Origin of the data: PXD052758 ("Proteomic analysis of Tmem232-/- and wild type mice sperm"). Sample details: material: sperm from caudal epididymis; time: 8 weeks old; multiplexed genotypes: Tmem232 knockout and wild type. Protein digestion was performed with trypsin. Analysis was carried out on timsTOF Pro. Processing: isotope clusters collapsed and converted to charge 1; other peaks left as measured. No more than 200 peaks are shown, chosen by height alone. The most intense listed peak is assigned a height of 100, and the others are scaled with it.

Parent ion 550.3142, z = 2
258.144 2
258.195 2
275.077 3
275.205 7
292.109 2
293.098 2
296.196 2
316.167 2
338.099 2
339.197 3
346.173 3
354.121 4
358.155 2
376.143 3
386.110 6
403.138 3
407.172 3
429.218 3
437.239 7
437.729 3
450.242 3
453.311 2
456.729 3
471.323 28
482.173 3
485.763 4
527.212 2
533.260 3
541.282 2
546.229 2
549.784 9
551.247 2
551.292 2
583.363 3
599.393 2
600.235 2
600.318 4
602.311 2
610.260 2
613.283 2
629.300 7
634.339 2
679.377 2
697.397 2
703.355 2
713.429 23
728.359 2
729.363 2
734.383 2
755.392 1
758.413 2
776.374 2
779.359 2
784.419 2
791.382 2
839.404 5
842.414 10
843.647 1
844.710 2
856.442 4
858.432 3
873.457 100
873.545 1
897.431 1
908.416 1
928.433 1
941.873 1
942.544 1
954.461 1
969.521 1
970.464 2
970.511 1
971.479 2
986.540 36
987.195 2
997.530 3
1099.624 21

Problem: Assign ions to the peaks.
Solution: y(2) 275.205 | y(4) 471.323 | y(5) 599.393 | y(6) 713.429 | y(7) 873.457 | y(7)^2 437.239 | y(8) 986.540 | b(5) 629.300 | y(7)-NH3 856.442 | y(8)-NH3 969.521 | p 1099.624 | C(cam)N internal 275.077 | C(cam)NQ internal 403.138

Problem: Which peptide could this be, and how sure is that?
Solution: IIC(cam)NQPVKK
P(correct): 0.99

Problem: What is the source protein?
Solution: KUNITZ5 (Spint5, Q32ZM2), residues 47 to 55.

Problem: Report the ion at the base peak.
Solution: The peak at m/z 873.457 is assigned to y(7), which represents the last 7 residues (CNQPVKK), charge 1+.

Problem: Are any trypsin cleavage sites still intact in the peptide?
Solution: Missed sites: 1, after K8.

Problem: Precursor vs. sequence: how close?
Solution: Calculated m/z 550.3183 implies an error of -7.4 ppm.